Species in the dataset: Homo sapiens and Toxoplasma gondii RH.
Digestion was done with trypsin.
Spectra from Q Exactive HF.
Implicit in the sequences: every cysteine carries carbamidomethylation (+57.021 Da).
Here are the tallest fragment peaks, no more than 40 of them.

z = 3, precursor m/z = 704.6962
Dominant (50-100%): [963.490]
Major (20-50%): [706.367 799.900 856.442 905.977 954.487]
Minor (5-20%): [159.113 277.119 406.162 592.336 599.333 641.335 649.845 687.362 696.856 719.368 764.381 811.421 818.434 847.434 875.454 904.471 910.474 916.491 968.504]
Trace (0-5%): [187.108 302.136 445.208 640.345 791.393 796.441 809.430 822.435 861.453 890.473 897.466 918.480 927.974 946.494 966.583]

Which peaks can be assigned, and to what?
592.336: y10 2+
649.845: y11 2+
764.381: y13 2+
799.900: y14 2+
856.442: y15 2+
905.977: y16 2+
963.490: y17 2+
187.108: b2
302.136: b3
904.471: b16 2+
968.504: b17 2+
641.335: y11-NH3 2+
791.393: y14-NH3 2+
847.434: y15-H2O 2+
897.466: y16-NH3 2+
954.487: y17-H2O 2+
159.113: a2

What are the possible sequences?
SVDVLANDDNRRPLIEQSA [high, 99%]